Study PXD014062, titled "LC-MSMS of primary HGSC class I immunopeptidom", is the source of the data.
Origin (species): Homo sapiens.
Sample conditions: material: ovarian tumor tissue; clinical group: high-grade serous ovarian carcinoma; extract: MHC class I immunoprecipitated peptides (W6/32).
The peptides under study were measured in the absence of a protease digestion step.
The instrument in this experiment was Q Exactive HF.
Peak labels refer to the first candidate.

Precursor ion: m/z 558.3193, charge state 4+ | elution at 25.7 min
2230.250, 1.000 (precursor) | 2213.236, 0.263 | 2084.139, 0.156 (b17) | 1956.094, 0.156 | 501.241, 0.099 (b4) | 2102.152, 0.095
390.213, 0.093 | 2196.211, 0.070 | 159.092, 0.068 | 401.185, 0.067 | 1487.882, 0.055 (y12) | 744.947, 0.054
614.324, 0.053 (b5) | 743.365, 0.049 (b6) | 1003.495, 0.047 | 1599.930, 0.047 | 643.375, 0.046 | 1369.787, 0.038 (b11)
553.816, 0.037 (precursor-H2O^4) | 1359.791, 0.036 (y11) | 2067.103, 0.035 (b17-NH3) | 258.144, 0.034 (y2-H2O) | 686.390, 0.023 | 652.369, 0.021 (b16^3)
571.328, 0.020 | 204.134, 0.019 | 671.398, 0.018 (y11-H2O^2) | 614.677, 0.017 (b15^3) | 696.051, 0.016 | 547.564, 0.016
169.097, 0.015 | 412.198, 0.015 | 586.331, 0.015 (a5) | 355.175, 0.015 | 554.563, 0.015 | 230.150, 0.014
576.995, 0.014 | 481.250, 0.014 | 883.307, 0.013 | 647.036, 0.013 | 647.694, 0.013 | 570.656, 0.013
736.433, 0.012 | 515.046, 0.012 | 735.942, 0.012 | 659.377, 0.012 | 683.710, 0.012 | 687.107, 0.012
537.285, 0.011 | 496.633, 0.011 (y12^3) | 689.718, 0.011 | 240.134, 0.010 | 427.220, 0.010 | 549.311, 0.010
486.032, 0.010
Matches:
* TRENLEKTRLKTKENLEK (90%)
Modified residues: none
Calculated monoisotopic mass: 2229.2441 Da
Precursor mass error: +1.8 ppm
Explained intensity: 55%
Bonds covered: 8 of 17
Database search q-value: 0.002
Protein's organism: Homo sapiens